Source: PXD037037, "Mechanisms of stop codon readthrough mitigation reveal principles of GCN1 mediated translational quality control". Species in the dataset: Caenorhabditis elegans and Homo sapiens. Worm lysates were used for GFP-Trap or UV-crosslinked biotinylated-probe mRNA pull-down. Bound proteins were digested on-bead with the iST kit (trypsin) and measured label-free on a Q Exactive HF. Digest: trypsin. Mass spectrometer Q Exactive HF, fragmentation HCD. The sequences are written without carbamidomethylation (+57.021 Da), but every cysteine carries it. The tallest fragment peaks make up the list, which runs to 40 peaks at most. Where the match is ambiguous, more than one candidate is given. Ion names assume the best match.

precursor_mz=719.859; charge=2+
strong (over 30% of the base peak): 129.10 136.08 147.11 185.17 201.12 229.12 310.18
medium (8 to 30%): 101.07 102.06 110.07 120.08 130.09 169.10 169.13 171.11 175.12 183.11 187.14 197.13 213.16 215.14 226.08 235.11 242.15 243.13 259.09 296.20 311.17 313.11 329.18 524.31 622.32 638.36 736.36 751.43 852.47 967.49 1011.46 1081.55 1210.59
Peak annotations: a2+ 201.12; b2+ 229.12; y1+ 147.11; y1-H2O+ 129.10; imm. Y 136.08; y2+ 310.18; int. TL-CO 187.14; imm. E 102.06; y1-NH3+ 130.09; y5+ 638.36; y10+ 1210.59; int. TL 215.14; y7+ 852.47; int. TL-H2O 197.13; y9+ 1081.55; y6+ 751.43; y4+ 524.31; int. TLN 329.18; int. EE 259.09
Best candidate: VEENDTLNTLYK
Estimated probability: 99%
Modified residues: none | Theoretical neutral mass: 1437.6987 Da | Explained intensity: 63% | Bond coverage: 8 of 11 | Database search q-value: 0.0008 | Source protein: 10-formyltetrahydrofolate dehydrogenase (alh-3, G5ECV9) | Protein positions: 160-171 | Organism: Caenorhabditis elegans | Order not fixed by the main ion series: V1-E2, N4-D5, T9-L10